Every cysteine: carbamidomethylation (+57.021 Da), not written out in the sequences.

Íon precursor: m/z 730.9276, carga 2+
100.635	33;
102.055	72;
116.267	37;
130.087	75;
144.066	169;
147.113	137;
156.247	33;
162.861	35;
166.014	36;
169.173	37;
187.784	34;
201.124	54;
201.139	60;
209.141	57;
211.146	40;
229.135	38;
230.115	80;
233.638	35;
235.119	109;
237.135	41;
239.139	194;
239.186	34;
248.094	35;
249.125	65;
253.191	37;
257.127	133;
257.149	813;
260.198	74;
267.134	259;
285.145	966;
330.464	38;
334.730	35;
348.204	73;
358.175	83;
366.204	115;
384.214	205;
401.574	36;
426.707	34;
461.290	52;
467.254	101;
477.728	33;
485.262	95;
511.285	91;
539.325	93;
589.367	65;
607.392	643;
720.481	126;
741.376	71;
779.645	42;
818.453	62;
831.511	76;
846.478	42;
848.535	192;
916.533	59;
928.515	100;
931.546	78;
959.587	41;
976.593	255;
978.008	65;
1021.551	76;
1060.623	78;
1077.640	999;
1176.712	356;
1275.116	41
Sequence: (+42.01)-ELVTQQLPHLLK, probability 99%
Modified residues: acetylation on the N-terminus
Chemical formula: C67H113N17O19
Monoisotopic mass: 1459.8399 Da
Explained intensity: 79%
Organism: Homo sapiens
Order not fixed by the main ion series: E1-L2, P8-L10
What each peak is: y1 at 147.113; y2 at 260.198; y5 at 607.392; y6 at 720.481; y7 at 848.535; y8 at 976.593; y9 at 1077.640; y9²⁺ at 539.325; y10 at 1176.712; b2 at 285.145; b3 at 384.214; b4 at 485.262; b6 at 741.376; y1-NH3 at 130.087; y7-NH3 at 831.511; y9-NH3 at 1060.623; b2-H2O at 267.134; b3-H2O at 366.204; b4-H2O at 467.254; a1 at 144.066; a2 at 257.149; int(VT) at 201.124; int(LP) at 211.146; int(TQ) at 230.115; int(PH) at 235.119; int(QQ) at 257.127; int(LPH) at 348.204; int(TQQ) at 358.175; int(LPHL) at 461.290; E immonium at 102.055

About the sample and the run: Organism(s): Homo sapiens. The proteins underwent trypsin digestion. Note that fragmentation was by HCD.